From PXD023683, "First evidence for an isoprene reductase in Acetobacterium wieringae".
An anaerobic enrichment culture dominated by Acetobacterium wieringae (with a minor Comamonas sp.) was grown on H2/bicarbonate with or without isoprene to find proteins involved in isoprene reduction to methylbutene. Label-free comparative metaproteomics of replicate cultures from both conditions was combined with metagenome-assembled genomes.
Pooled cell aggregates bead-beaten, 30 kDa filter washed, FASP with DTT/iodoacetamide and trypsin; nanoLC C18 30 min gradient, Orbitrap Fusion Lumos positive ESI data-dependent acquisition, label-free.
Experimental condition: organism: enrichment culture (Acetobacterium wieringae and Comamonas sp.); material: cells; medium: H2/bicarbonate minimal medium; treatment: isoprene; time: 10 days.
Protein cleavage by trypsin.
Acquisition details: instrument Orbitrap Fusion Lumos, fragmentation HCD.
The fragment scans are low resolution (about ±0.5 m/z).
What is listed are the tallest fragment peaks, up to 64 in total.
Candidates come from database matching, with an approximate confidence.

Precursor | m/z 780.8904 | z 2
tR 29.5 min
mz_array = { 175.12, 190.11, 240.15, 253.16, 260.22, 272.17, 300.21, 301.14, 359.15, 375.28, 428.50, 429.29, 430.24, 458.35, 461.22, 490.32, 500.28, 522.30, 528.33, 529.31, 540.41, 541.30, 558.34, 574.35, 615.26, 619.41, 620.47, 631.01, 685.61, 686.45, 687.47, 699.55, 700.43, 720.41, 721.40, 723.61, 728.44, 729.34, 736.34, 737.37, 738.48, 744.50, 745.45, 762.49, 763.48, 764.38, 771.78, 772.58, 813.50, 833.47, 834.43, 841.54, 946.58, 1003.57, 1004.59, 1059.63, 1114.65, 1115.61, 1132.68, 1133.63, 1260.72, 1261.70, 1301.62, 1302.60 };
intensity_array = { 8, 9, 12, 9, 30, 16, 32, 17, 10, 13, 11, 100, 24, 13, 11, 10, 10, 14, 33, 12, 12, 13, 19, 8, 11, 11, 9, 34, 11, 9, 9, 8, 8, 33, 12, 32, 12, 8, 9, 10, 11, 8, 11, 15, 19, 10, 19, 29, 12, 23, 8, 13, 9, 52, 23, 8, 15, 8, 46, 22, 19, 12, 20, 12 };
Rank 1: DGQKEGLITEDDLK
Conf.: 99%
Modified residues: none; Elemental formula: C65H109N17O27; Matched intensity: 60%; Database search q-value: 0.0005; Measured neutral mass: 1559.766 Da; Order taken from the database: G2-Q3, L13-K14
Peak labels: 260.22 y2; 301.14 b3; 375.28 y3; 429.29 b4; 430.24 b4 isotope; 490.32 y4; 541.30 b5-NH3; 558.34 b5; 615.26 b6; 619.41 y5; 631.01 y11++; 720.41 y6; 721.40 y6 isotope; 723.61 y13++; 728.44 b7; 813.50 a8; 833.47 y7; 834.43 y7 isotope; 841.54 b8; 946.58 y8; 1003.57 y9; 1004.59 y9 isotope; 1114.65 y10-H2O; 1132.68 y10; 1133.63 y10 isotope; 1260.72 y11; 1261.70 y11 isotope; 1301.62 b12; 1302.60 b12 isotope